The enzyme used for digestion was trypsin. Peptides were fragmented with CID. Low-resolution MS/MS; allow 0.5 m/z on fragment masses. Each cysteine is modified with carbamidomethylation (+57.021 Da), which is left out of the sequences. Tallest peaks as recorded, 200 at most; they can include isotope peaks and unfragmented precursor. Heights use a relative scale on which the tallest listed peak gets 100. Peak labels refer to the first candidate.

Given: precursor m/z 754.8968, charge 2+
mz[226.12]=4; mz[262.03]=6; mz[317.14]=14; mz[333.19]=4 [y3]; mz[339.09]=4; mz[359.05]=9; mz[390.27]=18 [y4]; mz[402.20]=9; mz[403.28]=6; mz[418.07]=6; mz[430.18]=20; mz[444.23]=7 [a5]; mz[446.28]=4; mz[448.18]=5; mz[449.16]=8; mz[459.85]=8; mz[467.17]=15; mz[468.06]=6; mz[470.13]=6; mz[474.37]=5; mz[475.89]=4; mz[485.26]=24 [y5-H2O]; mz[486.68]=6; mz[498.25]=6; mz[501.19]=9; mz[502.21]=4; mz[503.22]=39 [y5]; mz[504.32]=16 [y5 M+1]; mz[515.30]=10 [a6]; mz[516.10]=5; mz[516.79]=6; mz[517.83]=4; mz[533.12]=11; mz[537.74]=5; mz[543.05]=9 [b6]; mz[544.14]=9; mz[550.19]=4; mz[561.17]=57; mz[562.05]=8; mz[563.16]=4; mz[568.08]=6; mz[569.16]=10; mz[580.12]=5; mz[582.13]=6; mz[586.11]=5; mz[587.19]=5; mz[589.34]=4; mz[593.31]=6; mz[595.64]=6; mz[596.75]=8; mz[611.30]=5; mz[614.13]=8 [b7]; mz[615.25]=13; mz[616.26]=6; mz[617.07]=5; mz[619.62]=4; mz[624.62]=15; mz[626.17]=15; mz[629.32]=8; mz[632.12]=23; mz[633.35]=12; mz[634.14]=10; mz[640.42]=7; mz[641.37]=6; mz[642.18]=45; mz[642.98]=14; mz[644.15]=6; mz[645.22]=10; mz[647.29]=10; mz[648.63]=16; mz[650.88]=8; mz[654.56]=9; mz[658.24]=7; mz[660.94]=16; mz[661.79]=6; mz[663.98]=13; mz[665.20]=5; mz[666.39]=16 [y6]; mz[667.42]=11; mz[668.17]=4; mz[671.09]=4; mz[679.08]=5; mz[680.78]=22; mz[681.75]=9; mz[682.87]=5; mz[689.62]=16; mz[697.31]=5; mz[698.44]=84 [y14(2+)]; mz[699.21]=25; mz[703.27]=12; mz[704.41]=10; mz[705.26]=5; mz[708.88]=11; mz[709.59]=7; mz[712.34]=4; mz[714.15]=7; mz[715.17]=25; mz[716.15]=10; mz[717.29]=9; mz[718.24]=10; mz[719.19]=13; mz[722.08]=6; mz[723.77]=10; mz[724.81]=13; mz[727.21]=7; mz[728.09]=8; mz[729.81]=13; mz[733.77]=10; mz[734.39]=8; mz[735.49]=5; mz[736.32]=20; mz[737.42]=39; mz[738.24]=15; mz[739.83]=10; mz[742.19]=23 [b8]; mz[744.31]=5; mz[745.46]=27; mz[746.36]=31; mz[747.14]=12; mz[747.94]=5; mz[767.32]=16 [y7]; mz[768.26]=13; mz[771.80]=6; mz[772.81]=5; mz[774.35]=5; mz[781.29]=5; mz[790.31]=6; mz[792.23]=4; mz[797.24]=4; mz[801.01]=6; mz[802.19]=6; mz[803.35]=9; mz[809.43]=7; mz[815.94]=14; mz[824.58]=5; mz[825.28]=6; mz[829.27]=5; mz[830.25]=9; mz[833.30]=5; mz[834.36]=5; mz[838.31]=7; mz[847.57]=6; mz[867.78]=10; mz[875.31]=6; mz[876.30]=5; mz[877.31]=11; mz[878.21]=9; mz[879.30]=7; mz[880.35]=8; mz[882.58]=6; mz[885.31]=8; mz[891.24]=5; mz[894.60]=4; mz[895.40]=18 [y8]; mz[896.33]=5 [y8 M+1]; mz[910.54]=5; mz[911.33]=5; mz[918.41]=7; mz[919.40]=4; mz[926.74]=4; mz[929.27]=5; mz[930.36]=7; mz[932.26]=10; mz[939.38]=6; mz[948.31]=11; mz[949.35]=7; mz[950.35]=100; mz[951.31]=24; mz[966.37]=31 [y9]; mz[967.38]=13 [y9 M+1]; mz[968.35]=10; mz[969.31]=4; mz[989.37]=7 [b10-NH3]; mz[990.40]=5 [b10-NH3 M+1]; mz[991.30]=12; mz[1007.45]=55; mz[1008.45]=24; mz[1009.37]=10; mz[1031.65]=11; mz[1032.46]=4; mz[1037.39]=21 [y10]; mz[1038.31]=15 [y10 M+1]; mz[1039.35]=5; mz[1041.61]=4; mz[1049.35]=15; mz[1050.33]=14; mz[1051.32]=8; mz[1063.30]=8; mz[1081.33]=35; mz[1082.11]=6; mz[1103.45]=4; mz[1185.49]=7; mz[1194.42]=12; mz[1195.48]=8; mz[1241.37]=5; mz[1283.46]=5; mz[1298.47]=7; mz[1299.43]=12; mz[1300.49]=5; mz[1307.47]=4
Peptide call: LPGGFAAQTYIGTGR
Probability: 99%
Modified residues: none | Elemental formula: C68H105N19O20 | Calculated monoisotopic mass: 1507.7783 Da | Error: +0.5 ppm | Matched intensity: 18% | Backbone bonds with an ion: 9 of 14 | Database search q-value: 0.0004 | Measured neutral mass: 1507.779 Da